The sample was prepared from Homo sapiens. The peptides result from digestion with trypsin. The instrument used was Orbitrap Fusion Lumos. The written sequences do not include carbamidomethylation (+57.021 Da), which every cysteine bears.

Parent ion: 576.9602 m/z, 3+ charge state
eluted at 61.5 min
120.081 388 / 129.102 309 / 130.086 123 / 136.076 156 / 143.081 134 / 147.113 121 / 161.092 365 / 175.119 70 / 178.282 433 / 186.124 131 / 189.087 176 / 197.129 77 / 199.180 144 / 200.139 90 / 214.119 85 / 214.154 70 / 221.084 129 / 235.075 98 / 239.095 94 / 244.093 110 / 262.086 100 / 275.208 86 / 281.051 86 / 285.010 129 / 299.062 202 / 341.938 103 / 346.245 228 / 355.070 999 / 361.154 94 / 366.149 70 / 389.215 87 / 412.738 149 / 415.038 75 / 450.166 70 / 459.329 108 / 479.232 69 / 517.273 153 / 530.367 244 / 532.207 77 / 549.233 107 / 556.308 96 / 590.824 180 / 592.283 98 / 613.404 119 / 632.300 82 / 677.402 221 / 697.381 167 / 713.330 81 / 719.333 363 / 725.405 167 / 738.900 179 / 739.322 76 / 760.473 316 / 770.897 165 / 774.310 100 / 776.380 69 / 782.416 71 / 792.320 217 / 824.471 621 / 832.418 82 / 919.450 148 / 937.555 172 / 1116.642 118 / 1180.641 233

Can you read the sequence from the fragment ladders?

The neutral mass calculated from the precursor m/z 576.9602 and charge 3+ is 1727.859 Da.

y series, C-terminal residue first, counted from water plus a proton (19.018):
y1 147.113: +128.095 = K
y2 275.208: +128.095 = K
y3 346.245: +71.037 = A
y4 459.329: +113.084 = L/I
y5 530.367: +71.038 = A
y6 677.402: +147.035 = M(+15.99)
y7 824.471: +147.069 = F
y8 937.555: +113.084 = L/I
y10 1180.641: +243.086 = a gap, perhaps D + Q, or E + N, or G + W
Going from the last y ion to the whole peptide (MH+): 548.23 = a gap of unknown composition

Series: b; read from: N-terminus; start: a proton (1.007):
b2 189.087: +188.080 = a gap, perhaps G + M, or S + T
b4 450.166: +261.079 = a gap, perhaps C(+57.02) + T, or M(+15.99) + N
b5 549.233: +99.067 = V
b7 792.320: +243.087 = a gap, perhaps D + Q, or E + N, or G + W

What the steps support is [188.080 Da][261.079 Da]V[243.087 Da]LFM(ox)ALAKK; they leave the rest open. L = Leu or Ile.

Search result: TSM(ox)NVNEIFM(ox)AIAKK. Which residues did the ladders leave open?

Gap 188.080 -> TS (188.080)
Gap 261.079 -> M(ox)N (261.078)
Gap 243.087 -> NE (243.086)
Total: 1727.859 Da calculated, 1727.859 Da from the precursor.

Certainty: 99%
Fragment matches: 120.081 = F immonium | 129.102 = y1-H2O | 130.086 = y1-NH3 | 147.113 = y1 | 161.092 = a2 | 186.124 = internal NV-CO | 189.087 = b2 | 200.139 = internal AK | 214.119 = internal NV | 235.075 = internal SM(ox) | 244.093 = internal NE | 262.086 = internal M(ox)N | 275.208 = y2 | 346.245 = y3 | 361.154 = internal M(ox)NV | 366.149 = internal FM(ox)A | 412.738 = y7++ | 450.166 = b4 | 459.329 = y4 | 479.232 = internal IFM(ox)A | 530.367 = y5 | 532.207 = b5-NH3 | 549.233 = b5 | 590.824 = y10++ | 613.404 = y6-CH4SO | 677.402 = y6 | 697.381 = y12++ | 738.900 = y13-CH4SO++ | 760.473 = y7-CH4SO | 770.897 = y13++ | 774.310 = b7-H2O | 792.320 = b7 | 824.471 = y7 | 937.555 = y8 | 1116.642 = y10-CH4SO | 1180.641 = y10